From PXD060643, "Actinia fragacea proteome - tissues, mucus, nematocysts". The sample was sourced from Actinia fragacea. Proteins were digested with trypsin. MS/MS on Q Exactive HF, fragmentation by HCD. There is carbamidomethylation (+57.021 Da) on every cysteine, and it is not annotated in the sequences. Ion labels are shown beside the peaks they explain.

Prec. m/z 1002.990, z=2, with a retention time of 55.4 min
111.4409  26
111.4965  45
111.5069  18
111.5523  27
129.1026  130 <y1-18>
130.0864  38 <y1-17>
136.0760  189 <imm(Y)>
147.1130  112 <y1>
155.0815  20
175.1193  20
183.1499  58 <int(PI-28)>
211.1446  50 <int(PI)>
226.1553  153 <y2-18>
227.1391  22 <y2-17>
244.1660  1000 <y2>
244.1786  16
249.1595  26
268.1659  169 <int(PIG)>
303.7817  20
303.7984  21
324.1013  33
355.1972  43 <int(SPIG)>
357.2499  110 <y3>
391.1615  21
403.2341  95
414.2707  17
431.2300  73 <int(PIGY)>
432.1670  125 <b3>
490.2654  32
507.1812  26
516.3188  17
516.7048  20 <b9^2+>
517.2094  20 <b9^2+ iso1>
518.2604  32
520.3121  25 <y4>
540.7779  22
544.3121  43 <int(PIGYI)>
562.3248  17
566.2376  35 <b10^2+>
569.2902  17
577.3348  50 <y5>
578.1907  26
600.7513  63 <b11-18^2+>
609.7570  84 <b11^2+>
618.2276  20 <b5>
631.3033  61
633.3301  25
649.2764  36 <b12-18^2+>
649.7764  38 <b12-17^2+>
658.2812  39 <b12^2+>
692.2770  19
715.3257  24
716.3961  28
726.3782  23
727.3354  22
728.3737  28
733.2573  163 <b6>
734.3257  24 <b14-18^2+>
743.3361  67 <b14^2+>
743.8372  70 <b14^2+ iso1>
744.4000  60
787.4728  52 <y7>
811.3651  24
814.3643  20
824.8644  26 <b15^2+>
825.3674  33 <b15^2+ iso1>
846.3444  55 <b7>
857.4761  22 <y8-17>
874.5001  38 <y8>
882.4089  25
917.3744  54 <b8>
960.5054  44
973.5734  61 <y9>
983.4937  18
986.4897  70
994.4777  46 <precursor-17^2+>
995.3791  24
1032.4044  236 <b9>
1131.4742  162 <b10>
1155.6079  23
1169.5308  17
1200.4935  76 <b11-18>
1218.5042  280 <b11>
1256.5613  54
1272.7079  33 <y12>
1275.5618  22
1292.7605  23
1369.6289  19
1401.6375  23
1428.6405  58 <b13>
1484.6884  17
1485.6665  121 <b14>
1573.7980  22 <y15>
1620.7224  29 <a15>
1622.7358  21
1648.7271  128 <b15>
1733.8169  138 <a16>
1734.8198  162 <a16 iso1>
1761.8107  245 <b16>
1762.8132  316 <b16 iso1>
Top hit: RCDGEDLADVSPIGYIPK [99%]
Modifications: only the fixed ones
Molecular formula: C86H137N23O30S
Explained intensity: 80%
Backbone bonds with an ion: 14 of 17
Source protein: phosphoenolpyruvate carboxykinase (GTP) (LOC116303070, A0A6P8IMW7)
Protein positions: 564-581
Measured neutral mass: 2003.965 Da
Order not fixed by the main ion series: R1-D3, G4-E5